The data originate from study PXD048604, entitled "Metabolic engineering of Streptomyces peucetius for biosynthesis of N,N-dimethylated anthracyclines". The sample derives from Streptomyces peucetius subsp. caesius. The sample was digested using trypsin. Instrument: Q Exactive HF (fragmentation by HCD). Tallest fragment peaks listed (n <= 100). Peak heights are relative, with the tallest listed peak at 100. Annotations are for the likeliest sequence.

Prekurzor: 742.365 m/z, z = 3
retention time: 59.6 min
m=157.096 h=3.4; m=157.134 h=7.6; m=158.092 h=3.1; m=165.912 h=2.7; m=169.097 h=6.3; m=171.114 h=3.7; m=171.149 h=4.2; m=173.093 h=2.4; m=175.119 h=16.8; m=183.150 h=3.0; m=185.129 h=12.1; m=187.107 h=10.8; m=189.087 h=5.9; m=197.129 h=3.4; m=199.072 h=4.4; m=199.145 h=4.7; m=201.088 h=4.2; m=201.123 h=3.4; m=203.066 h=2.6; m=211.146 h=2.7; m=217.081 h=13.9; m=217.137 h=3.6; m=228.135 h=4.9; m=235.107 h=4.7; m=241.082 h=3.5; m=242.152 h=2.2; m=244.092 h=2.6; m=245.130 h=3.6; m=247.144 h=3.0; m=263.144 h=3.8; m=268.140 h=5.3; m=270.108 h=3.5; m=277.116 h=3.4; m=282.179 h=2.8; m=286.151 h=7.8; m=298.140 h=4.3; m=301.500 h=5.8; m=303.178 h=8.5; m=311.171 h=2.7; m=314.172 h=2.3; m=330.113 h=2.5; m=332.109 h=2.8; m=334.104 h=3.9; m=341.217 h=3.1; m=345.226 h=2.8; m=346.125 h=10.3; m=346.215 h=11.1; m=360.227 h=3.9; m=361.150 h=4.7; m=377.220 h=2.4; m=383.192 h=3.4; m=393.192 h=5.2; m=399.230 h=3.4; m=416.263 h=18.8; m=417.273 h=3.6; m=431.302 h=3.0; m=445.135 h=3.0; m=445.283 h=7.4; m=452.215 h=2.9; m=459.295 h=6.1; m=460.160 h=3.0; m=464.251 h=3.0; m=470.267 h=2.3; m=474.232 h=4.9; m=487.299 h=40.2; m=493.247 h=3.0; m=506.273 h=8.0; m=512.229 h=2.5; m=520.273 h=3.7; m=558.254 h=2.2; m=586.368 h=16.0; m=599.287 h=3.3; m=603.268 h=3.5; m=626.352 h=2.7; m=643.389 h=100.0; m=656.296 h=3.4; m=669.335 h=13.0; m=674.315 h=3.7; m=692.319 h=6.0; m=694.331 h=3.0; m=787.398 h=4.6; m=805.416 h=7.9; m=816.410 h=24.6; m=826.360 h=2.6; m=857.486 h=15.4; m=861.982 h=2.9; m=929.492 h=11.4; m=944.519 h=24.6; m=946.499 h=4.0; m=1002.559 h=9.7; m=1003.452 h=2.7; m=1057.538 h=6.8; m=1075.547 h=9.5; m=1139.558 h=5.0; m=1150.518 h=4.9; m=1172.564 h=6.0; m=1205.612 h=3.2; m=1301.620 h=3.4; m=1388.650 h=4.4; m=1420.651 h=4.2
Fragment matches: 175.12 y1 | 303.18 y2 | 416.26 y3 | 487.30 y4 | 586.37 y5 | 643.39 y6 | 857.49 y8 | 944.52 y9 | 1075.55 y10 | 185.13 b2 | 314.17 b3 | 692.32 b7 | 805.42 b8 | 1150.52 b11 | 158.09 y1-NH3 | 286.15 y2-NH3 | 399.23 y3-NH3 | 470.27 y4-NH3 | 464.25 y9-NH3(2+) | 1057.54 y10-H2O | 383.19 b4-H2O | 674.32 b7-H2O | 787.40 b8-H2O | 157.13 a2 | 157.10 VG internal | 171.11 GI internal | 173.09 AE-CO internal | 189.09 ES-CO internal | 199.07 ES-H2O internal | 201.09 AE internal | 201.12 IS internal | 203.07 SD internal | 217.08 ES internal | 228.14 GVA internal | 235.11 SF internal | 242.15 IQ internal | 334.10 MSD internal | 341.22 GVAI internal | 346.13 SEE internal
Best candidate: IAESFSGISEEMSDVGVAIQR, 99%
PTMs: none
Chemical formula: C94H153N25O35S
Theoretical neutral mass: 2224.0682 Da
Organism: Streptomyces peucetius
Precursor neutral mass: 2224.073 Da
Residues whose order the peaks leave open: I1-A2, S4-G7, S9-E11, D14-V15